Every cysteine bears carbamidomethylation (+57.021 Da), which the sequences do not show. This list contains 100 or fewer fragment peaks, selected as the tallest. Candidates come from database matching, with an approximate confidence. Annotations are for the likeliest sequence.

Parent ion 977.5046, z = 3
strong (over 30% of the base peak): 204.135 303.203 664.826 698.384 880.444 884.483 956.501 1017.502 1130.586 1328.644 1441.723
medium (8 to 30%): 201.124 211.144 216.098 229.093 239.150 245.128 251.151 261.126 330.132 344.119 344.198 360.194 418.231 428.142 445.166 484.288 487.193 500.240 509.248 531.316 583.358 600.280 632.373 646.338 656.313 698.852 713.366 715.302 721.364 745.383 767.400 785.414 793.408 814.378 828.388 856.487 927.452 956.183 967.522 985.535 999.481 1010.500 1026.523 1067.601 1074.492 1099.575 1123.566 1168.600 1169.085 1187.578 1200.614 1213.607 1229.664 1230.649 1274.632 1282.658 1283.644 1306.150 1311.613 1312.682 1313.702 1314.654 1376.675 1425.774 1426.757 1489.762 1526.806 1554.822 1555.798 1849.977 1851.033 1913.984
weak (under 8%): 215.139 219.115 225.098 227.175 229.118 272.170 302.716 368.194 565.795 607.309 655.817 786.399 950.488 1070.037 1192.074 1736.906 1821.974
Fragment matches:
y2: 204.135
y3: 303.203
y4: 418.231
y5: 531.316
y6: 646.338
y7: 793.408
y8: 880.444
y9: 1017.502
y9^2: 509.248
y10: 1130.586
y10^2: 565.795
y11: 1229.664
y12: 1376.675
y13: 1489.762
y13^2: 745.383
b4: 484.288
b5: 583.358
b6: 698.384
b7: 785.414
b8: 884.483
b9: 985.535
b10: 1099.575
b11: 1213.607
b11^2: 607.309
b12: 1328.644
b12^2: 664.826
b13: 1441.723
b13^2: 721.364
b14: 1554.822
b17: 1913.984
b21^2: 1200.614
b23^2: 1314.654
y9-H2O: 999.481
y9-H2O^2: 500.240
y12-CH4SO: 1312.682
y13-CH4SO: 1425.774
b2-NH3: 239.150
b3-NH3: 368.194
b7-H2O: 767.400
b9-H2O: 967.522
b12-NH3: 1311.613
b12-H2O^2: 655.817
b12-NH3^2: 656.313
b21-NH3^2: 1192.074
b23-NH3^2: 1306.150
a8: 856.487
internal VT: 201.124
internal TN: 216.098
internal HS: 225.098
internal II: 227.175
internal NN: 229.093
internal EV: 229.118
internal LH: 251.151
internal IM(+15.99): 261.126
internal NND: 344.119
internal IM(+15.99)V: 360.194
internal TNND: 445.166
internal HSFD: 487.193
Rank 1: VREVVDSVTNNDIIM(+15.99)VLHSFDLDVGK, 0.99
Molecular formula: C127H208N34O43S
Error: +2.2 ppm
Share of listed intensity explained: 73%
Cleavages seen: 21 of 25
Protein: CUE domain-containing protein (CELE_Y71F9AL.9, Q9N4I3)
Position in protein: 18-43
Organism: Caenorhabditis elegans

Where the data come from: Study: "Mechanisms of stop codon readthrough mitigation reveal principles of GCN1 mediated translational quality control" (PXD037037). Organisms in this study: Caenorhabditis elegans and Homo sapiens. enzyme=trypsin. The instrument in this experiment was Q Exactive HF; ions were fragmented by HCD.